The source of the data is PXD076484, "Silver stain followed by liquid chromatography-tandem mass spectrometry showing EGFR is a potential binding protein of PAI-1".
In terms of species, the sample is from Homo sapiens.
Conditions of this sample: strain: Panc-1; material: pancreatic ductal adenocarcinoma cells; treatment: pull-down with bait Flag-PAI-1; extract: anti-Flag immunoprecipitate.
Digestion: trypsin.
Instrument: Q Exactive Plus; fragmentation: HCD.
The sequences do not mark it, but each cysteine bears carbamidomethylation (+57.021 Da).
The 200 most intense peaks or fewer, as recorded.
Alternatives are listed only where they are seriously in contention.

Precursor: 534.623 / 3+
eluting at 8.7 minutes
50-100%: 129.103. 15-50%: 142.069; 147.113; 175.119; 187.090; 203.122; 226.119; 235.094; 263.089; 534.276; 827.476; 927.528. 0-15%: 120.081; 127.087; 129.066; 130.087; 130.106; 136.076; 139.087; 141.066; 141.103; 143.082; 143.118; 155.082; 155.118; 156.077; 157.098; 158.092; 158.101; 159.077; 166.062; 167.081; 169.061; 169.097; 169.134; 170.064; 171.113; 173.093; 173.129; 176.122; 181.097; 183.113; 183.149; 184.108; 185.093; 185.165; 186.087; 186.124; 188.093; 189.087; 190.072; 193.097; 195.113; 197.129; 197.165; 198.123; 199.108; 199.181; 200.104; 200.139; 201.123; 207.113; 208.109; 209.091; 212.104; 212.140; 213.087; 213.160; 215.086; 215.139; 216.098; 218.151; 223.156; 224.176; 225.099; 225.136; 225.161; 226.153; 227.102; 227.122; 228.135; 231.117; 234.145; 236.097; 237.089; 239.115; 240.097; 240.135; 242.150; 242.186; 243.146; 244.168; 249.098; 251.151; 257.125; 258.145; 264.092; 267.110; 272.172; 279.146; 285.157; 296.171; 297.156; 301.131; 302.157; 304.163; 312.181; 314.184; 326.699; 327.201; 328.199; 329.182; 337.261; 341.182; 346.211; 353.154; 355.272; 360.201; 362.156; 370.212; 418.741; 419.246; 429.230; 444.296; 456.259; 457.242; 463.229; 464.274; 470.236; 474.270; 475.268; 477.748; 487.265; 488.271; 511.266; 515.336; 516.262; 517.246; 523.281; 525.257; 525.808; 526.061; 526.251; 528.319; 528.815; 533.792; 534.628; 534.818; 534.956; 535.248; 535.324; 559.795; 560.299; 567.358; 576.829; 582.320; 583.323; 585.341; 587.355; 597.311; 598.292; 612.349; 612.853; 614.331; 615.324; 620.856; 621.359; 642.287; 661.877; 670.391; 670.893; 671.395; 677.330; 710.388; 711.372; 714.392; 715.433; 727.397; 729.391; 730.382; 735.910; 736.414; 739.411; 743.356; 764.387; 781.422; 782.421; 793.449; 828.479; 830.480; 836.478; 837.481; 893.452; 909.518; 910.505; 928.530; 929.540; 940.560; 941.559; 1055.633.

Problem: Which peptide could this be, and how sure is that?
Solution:
1. MMVANKPDKIQQAK - 99%

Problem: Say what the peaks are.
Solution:
- y1-H2O+, 129.103
- y1-NH3+, 130.087
- y1-H2O+ isotope, 130.106
- y1+, 147.113
- y2-H2O+, 200.139
- y2-NH3+, 201.123
- y2+, 218.151
- a2+, 235.094
- a2+ isotope, 236.097
- b2+, 263.089
- b2+ isotope, 264.092
- internal VAN, 285.157
- internal MVA, 302.157
- internal ANK, 314.184
- y3-H2O+, 328.199
- y3-NH3+, 329.182
- internal KPD, 341.182
- y3+, 346.211
- b3+, 362.156
- internal IQQ, 370.212
- y4-H2O+, 456.259
- y4-NH3+, 457.242
- y8++, 464.274
- y4+, 474.270
- y9++, 528.319
- p+++, 534.628
- y10-NH3++, 576.829
- y10++, 585.341
- y5+, 587.355
- y11-NH3++, 612.349
- y11-NH3++ isotope, 612.853
- y11++, 620.856
- y11++ isotope, 621.359
- y12-NH3++, 661.877
- y12++, 670.391
- y12++ isotope, 670.893
- y12++ 2nd isotope, 671.395
- internal PDKIQQ, 710.388
- y13-NH3++, 727.397
- y13++, 735.910
- y13++ isotope, 736.414
- y7+, 830.480
- y8-H2O+, 909.518
- y8-NH3+, 910.505
- y8+, 927.528
- y8+ isotope, 928.530
- y8+ 2nd isotope, 929.540
- y9+, 1055.633
Further peaks fit a co-eluting peptide: KLIVQPNTR, 2+, precursor 534.83. Ions: y1+ 175.119, b2+ 242.186, b3+ 355.272, y4+ 487.265, y5+ 615.324, y6+ 714.392, y7+ 827.476, y8+ 940.560